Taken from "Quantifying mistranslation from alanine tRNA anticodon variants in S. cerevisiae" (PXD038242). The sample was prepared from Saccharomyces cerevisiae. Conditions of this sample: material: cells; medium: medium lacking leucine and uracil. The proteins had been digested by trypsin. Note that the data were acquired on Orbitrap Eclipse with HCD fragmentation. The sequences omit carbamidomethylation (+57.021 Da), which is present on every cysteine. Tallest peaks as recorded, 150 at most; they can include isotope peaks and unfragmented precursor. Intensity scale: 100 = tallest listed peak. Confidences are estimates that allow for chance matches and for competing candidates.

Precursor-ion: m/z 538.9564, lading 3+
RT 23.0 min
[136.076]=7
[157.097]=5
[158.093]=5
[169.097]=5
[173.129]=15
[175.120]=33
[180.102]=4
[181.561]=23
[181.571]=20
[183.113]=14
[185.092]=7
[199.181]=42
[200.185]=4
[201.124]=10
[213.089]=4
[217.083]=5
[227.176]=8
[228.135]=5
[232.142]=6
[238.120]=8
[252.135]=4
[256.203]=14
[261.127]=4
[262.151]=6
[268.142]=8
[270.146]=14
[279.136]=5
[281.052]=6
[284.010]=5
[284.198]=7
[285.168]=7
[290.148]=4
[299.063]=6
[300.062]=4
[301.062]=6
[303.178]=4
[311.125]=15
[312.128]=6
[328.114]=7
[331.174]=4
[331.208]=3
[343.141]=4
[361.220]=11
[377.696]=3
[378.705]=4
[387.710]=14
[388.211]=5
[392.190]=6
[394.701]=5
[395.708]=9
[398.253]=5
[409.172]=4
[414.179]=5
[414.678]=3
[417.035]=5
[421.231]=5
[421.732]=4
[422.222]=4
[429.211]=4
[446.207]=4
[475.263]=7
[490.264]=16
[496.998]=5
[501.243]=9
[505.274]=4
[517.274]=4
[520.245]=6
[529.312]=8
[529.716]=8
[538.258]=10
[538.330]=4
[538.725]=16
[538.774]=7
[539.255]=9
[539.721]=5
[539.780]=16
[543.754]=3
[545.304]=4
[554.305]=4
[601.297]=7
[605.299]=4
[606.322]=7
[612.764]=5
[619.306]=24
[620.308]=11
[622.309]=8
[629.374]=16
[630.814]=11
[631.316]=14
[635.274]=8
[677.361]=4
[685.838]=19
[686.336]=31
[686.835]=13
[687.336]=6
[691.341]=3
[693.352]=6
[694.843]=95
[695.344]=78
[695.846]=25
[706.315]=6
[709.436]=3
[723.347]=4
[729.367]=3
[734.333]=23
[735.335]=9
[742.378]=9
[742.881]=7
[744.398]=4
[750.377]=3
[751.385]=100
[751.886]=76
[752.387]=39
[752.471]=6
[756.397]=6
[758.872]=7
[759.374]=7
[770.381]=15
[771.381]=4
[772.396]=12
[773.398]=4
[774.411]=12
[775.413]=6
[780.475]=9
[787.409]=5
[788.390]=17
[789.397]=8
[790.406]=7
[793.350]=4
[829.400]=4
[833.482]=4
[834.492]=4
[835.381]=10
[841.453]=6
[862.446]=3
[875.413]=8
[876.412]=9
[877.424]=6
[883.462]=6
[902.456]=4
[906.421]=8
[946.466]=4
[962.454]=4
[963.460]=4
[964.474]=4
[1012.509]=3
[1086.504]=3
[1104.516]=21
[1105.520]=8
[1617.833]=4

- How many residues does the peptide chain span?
  14 residues in total.

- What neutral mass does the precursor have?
  1613.847 Da, i.e. (m/z − 1.00728) × 3.

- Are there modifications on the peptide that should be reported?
  Nope.

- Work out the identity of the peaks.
  y1 (175.120), y3 (361.220), y4 (490.264), y5 (619.306), y6 (734.333), y7 (835.381), y8 (906.421), y10 (1104.516), y11(2+) (630.814), y12(2+) (694.843), y13(2+) (751.385), b2 (227.176), b6 (709.436), b7 (780.475), y1-NH3 (158.093), y5-H2O (601.297), y10-H2O (1086.504), y10-H2O(2+) (543.754), y12-H2O(2+) (685.838), y12-NH3(2+) (686.336), y13-H2O(2+) (742.378), a2 (199.181), internal TD (217.083), internal PTA-H2O (252.135), internal PTA (270.146), internal QR (285.168), internal LQR (398.253), a2 13C (200.185), y5 13C (620.308), y11(2+) 13C (631.316), y12-NH3(2+) 13C (686.835), y12-NH3(2+) 13C2 (687.336), y12(2+) 13C (695.344), y12(2+) 13C2 (695.846), y6 13C (735.335), y13-H2O(2+) 13C (742.881), y13(2+) 13C (751.886), y13(2+) 13C2 (752.387), y10 13C (1105.520)

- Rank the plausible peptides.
  ILQRPTATDEESVR
P(correct): 99%

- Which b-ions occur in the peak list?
  b2, b6 and b7.

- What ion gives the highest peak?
  The ion y13(2+) gives the peak at m/z 751.385; it corresponds to the last 13 residues (LQRPTATDEESVR), charge 2+.